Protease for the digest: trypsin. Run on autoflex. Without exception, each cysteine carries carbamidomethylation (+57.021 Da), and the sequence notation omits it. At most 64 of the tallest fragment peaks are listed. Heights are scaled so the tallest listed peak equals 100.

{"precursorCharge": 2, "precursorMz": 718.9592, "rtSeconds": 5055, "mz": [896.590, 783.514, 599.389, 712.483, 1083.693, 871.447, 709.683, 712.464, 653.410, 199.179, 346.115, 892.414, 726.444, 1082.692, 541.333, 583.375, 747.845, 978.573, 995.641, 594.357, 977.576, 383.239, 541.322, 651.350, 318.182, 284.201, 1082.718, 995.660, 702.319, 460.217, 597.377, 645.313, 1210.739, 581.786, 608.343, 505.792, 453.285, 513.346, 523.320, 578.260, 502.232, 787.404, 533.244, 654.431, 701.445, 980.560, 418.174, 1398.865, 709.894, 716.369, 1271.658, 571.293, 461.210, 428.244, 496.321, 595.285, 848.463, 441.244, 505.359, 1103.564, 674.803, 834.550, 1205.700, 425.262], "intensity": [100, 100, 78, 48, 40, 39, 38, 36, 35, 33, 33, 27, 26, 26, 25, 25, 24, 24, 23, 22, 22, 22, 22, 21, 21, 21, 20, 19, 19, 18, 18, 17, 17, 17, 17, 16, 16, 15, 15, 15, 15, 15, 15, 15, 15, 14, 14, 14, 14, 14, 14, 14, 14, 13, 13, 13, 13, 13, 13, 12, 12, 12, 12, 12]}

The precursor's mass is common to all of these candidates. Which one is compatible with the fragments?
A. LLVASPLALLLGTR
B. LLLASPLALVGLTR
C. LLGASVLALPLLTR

C: LLGASVLALPLLTR. b and y ions with a match: 1 for A, 1 for B and 10 for C.

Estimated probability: 99%
Explained peaks:
a2 199.179
b3 284.201
b6-H2O 523.320
b6 541.333
y12-NH3²⁺ 597.377
y5 599.389
y13-H2O²⁺ 653.410
b7 654.431
y6 712.464
y7 783.514
y8 896.590
y9 995.660
y10 1082.692
y12 1210.739